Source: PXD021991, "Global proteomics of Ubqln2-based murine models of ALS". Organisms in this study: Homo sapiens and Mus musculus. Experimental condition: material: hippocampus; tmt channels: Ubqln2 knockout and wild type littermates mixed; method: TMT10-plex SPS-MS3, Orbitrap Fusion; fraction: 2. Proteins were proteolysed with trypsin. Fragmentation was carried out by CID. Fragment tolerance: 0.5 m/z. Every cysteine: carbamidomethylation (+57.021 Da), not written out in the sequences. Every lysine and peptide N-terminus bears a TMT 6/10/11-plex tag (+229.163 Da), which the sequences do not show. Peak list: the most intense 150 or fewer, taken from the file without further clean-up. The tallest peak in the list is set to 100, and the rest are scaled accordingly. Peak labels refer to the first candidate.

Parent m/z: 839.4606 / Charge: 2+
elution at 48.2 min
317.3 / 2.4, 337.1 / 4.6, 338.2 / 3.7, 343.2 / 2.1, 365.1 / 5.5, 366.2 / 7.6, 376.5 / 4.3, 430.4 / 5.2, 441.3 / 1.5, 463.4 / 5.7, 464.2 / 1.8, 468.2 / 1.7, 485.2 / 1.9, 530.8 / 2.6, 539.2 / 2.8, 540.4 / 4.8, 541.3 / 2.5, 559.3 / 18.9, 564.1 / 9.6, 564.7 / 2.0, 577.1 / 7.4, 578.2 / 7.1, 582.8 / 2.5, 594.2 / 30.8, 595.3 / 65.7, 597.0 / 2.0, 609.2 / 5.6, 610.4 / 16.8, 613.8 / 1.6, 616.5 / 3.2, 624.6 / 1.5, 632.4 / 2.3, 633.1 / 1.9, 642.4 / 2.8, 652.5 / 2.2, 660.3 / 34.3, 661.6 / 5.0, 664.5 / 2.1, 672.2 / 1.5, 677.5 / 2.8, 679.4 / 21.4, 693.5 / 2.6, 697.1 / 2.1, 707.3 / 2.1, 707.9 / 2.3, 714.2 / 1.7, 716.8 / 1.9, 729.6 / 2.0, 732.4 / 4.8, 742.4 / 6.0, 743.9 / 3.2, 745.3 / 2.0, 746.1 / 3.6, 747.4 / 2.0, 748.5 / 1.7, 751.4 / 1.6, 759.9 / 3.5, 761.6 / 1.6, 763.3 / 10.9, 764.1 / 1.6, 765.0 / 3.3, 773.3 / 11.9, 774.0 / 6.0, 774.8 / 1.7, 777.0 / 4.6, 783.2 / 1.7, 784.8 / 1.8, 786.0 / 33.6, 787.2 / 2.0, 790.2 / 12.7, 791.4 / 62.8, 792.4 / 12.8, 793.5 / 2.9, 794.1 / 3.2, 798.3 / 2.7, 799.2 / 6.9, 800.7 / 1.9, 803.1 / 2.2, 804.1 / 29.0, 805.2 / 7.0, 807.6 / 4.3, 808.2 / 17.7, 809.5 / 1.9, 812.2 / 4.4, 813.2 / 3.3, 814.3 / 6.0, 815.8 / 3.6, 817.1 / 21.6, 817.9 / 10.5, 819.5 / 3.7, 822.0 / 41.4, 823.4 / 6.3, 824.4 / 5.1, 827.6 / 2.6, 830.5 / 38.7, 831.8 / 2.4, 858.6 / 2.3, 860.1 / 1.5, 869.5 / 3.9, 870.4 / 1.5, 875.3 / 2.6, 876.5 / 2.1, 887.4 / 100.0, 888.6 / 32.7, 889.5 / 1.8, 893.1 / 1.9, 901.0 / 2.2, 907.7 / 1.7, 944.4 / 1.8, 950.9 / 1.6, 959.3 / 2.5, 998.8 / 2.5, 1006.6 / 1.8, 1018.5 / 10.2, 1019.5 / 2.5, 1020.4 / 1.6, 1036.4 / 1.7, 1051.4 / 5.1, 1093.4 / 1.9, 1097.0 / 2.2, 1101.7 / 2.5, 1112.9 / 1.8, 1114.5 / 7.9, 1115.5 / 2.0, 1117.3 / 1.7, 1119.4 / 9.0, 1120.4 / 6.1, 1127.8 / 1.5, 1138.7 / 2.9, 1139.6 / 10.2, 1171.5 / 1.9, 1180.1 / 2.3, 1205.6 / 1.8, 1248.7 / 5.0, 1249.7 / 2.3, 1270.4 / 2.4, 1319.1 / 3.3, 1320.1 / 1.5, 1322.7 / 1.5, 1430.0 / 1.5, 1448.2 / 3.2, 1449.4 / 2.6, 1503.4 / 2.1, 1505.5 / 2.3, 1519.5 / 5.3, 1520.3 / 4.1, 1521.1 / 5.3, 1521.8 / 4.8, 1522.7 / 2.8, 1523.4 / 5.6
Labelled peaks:
m/z 463.4: y2
m/z 564.1: y3
m/z 790.2: y5
m/z 887.4: y6
m/z 1018.5: y7
m/z 1119.4: y8
m/z 559.3: b3
m/z 660.3: b4
m/z 791.4: b5
m/z 1114.5: b8
m/z 869.5: y6-H2O
m/z 632.4: a4
m/z 763.3: a5
m/z 773.3: b5-H2O or y5-NH3
m/z 830.5: parent-H2O(2+)
m/z 464.2: y2 13C
m/z 792.4: b5 13C
m/z 888.6: y6 13C
m/z 1019.5: y7 13C
m/z 1115.5: b8 13C
m/z 1120.4: y8 13C
Best hit: SLETMPPETSK
Confidence in the match: 0.99
Molecular formula: C67[13C]8H126N14[15N]2O24S
Error: +0.3 ppm
Matched intensity: 38%
Backbone bonds with an ion: 6 of 10
Organism: Mus musculus
Observed mass: 1676.907 Da